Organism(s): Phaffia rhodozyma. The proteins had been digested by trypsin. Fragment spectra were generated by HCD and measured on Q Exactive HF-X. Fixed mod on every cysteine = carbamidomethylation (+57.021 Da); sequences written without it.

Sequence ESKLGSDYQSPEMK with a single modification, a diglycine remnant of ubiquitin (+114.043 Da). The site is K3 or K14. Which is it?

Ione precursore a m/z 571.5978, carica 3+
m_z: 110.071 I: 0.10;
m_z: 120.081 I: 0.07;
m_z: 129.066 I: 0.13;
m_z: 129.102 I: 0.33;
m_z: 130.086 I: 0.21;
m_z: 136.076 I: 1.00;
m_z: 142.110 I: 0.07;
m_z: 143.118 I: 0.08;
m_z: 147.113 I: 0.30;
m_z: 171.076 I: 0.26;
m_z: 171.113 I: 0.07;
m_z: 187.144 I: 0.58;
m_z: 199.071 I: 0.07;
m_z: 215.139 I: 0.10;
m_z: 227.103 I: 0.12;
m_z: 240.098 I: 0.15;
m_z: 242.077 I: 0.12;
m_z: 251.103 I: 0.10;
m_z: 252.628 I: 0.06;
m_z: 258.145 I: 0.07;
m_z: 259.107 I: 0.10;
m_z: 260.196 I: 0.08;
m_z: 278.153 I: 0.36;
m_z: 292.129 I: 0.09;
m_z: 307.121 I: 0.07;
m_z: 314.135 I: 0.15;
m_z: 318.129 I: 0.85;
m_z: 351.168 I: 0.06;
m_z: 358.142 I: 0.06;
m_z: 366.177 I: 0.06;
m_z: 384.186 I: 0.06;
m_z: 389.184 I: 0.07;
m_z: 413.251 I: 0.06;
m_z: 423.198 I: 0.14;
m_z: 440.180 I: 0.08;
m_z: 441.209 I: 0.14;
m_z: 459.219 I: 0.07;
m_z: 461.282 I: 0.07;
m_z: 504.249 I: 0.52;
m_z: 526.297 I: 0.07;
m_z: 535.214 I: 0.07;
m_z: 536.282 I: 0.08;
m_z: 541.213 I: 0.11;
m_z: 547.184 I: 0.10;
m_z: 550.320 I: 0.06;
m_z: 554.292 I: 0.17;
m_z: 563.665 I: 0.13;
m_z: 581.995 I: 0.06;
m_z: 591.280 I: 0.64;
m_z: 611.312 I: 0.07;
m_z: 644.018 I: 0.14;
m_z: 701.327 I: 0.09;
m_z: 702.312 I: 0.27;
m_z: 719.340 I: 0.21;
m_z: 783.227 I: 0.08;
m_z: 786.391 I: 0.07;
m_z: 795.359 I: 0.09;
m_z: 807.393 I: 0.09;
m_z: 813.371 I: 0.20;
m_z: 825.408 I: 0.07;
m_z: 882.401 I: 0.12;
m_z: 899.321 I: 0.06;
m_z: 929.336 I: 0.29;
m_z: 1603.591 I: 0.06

The site turns out to be K3: ESK[GG]LGSDYQSPEMK. The ion evidence from y2 at 278.153, y4 at 504.249 and y5 at 591.280 matches a modified K3 and not a modification on K14.

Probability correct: 0.99
Peak annotations: y1-18 (129.102), y1-17 (130.086), imm(Y) (136.076), internal LG-28 (143.118), y1 (147.113), internal LG (171.113), b2-18 (199.071), internal PE (227.103), y4^2 (252.628), internal LGS (258.145), y2 (278.153), internal YQ (292.129), internal SPE (314.135), y6-18^2 (351.168), internal PEM (358.142), y3-18 (389.184), internal K[GG]LG (413.251), b3-18 (441.209), b3 (459.219), y4 (504.249), b4-18 (554.292), y5 (591.280), b5-18 (611.312), y6-18 (701.327), y6-17 (702.312), y6 (719.340), b7-18 (813.371), y7 (882.401)